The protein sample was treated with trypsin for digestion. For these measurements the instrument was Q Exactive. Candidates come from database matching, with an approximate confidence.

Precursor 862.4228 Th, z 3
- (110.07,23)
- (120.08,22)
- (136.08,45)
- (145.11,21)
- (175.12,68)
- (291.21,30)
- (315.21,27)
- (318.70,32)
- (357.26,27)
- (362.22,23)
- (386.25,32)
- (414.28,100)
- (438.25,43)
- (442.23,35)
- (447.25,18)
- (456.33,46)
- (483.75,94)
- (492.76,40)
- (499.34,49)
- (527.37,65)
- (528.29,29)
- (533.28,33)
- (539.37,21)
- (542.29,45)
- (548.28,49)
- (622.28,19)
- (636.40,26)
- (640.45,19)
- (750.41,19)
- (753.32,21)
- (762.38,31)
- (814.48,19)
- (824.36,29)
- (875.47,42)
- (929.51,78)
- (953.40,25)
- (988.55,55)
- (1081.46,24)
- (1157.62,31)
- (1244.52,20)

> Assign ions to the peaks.
imm. Y = 136.08; intact tag = 145.11; y1 = 175.12; b2 = 357.26; b3 = 456.33; b4-18 = 539.37; y5 = 622.28; y6 = 753.32; b6 = 814.48; y7 = 824.36; b7 = 929.51; y8 = 953.40; y9 = 1081.46; b9 = 1157.62; y10 = 1244.52

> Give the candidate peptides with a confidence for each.
[iTRAQ4plex]-LVVTQEDVELAYQEAMMNMAR
Certainty: 0.99

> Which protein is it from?
Selenide, water dikinase 1 (Sephs1, Q8BH69), residues 226 to 246.

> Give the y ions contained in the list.
y1, y5, y6, y7, y8, y9 and y10.